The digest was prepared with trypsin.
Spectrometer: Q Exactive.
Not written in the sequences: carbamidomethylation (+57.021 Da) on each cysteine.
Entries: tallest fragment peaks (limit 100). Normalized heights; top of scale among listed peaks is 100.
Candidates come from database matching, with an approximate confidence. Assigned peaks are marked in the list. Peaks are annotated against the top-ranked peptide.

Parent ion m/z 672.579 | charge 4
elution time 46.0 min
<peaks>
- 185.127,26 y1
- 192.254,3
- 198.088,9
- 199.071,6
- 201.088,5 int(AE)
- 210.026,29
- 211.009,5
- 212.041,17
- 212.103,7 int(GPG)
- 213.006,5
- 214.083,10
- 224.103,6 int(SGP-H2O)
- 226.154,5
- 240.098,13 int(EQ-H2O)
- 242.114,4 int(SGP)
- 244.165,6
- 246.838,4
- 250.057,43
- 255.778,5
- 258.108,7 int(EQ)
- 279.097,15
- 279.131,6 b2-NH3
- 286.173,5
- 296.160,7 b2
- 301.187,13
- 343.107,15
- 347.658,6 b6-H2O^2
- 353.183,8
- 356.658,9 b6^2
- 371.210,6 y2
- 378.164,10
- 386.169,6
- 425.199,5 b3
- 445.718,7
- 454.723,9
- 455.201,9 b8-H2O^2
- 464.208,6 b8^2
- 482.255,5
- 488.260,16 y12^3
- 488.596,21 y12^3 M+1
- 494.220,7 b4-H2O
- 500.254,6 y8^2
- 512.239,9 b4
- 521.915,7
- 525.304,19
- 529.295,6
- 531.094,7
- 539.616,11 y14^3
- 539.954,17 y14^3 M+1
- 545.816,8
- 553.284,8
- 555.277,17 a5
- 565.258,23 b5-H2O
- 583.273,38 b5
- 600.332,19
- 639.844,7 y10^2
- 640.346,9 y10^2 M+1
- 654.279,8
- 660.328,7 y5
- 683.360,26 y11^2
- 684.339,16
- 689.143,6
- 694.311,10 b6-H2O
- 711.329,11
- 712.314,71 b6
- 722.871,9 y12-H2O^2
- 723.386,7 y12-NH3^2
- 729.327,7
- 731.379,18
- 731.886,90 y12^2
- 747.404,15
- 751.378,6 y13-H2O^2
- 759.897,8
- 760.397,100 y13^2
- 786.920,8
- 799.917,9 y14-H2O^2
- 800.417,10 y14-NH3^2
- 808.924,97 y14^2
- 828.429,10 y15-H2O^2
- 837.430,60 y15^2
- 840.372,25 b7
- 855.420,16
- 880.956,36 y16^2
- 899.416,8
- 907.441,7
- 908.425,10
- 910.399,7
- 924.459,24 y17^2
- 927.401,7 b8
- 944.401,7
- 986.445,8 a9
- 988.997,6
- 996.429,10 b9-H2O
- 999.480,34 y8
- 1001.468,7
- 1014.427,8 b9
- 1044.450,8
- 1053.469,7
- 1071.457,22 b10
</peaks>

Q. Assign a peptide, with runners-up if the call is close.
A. ER(+10)ESAEQSSGPGPSLR(+10)PQNSTTWR(+10), probability 0.99

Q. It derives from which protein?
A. Protein PRRC2A (PRRC2A, P48634), residues 185 to 208.